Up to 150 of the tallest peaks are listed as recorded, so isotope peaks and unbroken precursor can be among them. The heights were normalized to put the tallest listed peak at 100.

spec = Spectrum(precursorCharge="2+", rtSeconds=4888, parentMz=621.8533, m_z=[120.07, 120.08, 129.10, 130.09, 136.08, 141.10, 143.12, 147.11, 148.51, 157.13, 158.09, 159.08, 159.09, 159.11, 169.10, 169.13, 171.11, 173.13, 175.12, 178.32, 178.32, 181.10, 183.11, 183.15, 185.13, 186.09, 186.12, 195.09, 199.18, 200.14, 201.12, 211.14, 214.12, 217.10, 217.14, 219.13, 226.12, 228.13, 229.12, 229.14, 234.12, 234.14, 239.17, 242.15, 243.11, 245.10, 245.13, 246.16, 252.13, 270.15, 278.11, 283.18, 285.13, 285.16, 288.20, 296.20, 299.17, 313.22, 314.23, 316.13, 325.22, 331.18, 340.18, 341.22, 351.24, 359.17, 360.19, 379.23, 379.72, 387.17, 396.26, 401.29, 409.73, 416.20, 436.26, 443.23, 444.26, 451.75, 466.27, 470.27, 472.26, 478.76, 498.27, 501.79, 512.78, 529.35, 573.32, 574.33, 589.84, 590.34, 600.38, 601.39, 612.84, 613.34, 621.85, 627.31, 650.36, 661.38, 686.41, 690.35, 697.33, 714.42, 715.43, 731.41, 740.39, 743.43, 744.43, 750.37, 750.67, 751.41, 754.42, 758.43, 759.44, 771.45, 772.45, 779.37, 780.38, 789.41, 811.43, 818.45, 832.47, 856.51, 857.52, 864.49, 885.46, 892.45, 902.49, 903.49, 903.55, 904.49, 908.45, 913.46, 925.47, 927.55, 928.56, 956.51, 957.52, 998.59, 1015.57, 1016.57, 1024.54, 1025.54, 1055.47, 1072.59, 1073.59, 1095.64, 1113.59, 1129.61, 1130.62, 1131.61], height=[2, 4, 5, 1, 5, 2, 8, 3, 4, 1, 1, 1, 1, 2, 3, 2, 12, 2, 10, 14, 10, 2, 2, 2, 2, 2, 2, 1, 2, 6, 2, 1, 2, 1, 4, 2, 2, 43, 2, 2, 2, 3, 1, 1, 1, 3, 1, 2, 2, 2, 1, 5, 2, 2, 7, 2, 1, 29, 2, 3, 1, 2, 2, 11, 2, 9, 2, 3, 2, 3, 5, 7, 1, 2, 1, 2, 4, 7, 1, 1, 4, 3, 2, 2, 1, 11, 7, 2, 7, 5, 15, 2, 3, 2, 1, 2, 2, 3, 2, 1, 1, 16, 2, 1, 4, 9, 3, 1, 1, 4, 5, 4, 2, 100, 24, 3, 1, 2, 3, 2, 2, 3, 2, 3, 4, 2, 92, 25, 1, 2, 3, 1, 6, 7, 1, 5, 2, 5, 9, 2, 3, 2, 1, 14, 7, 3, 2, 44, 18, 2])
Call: IGGLMGNAQLLR
Confidence: 50%
Lower-ranked matches: LGGLMGNAQLLR (50%)
The I/L forms fit the peaks equally well.
Fragment ions, taking the likeliest candidate: y1 at 175.12, y2 at 288.20, y3 at 401.29, y4 at 529.35, y5 at 600.38, y6 at 714.42, y7 at 771.45, y8 at 902.49, y8++ at 451.75, y9 at 1015.57, y10 at 1072.59, y11 at 1129.61, b2 at 171.11, b3 at 228.13, b4 at 341.22, b5 at 472.26, y1-NH3 at 158.09, y7-NH3 at 754.42, y8-NH3 at 885.46, y8-NH3++ at 443.23, b8-NH3 at 697.33, a2 at 143.12, a3 at 200.14, a4 at 313.22, a5 at 444.26, internal NA at 186.09, internal LM-CO at 217.14, internal QL at 242.15, internal GNA at 243.11, internal LM at 245.13, internal GGLM at 359.17, internal LMGN at 416.20, b3 iso1 at 229.14, a4 iso1 at 314.23, y5 iso1 at 601.39, y6 iso1 at 715.43, y7 iso1 at 772.45, y8 iso1 at 903.49, y8 iso2 at 904.49, y9 iso1 at 1016.57, y10 iso1 at 1073.59, y11 iso1 at 1130.62, y11 iso2 at 1131.61

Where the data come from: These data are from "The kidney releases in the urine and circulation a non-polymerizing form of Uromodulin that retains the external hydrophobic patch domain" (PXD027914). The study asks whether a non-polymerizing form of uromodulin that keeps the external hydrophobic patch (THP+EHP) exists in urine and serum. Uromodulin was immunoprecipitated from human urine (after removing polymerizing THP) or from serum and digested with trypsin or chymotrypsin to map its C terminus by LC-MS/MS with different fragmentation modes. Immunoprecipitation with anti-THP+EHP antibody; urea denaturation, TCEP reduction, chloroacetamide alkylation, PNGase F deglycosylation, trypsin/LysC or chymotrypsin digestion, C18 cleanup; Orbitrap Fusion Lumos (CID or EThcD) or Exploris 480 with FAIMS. Digestion enzyme: trypsin. These are HCD spectra.